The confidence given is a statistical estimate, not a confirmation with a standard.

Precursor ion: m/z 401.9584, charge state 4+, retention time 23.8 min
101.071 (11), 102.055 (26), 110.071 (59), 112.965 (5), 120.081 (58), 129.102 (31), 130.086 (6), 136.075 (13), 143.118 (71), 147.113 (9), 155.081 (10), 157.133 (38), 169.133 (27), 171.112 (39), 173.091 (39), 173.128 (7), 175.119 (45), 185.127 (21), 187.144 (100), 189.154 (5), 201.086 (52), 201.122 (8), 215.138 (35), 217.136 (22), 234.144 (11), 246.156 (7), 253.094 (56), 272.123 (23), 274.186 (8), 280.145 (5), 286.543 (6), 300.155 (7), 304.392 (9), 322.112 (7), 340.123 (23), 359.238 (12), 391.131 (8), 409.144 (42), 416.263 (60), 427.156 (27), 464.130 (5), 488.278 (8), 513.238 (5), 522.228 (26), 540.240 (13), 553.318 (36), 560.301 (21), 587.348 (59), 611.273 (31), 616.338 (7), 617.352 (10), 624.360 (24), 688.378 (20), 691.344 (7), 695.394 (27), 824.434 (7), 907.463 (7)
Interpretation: DHSSIAVAEAAHGLAR
Probability: 0.99
Lower-ranked matches: nothing close
PTMs: none
Elemental formula: C67H109N23O23
Theoretical neutral mass: 1603.8067 Da
Explained intensity: 41%
Bonds covered: 13 of 15
Observed mass: 1603.804 Da
Residues the ladder does not order: D1-H2, V7-A8
Annotated peaks: y1 at 175.119; y2 at 246.156; y3 at 359.238; y4 at 416.263; y5 at 553.318; y6 at 624.360; y7 at 695.394; y8 at 824.434; b2 at 253.094; b3 at 340.123; b4 at 427.156; b5 at 540.240; b6 at 611.273; b3-18 at 322.112; b4-18 at 409.144; b5-18 at 522.228; int. AEA at 272.123; int. VAE at 300.155; Imm-E at 102.055; Imm-H at 110.071

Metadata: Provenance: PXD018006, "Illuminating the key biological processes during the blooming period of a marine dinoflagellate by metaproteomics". The sample was prepared from Prorocentrum donghaiense. Experimental condition: material: cells (field phytoplankton); setting: coastal sea, dinoflagellate bloom area; extract: tryptic peptides, high-pH reversed-phase fraction. Peptides were produced with trypsin as the protease. Recorded with HCD fragmentation (instrument: Q Exactive HF).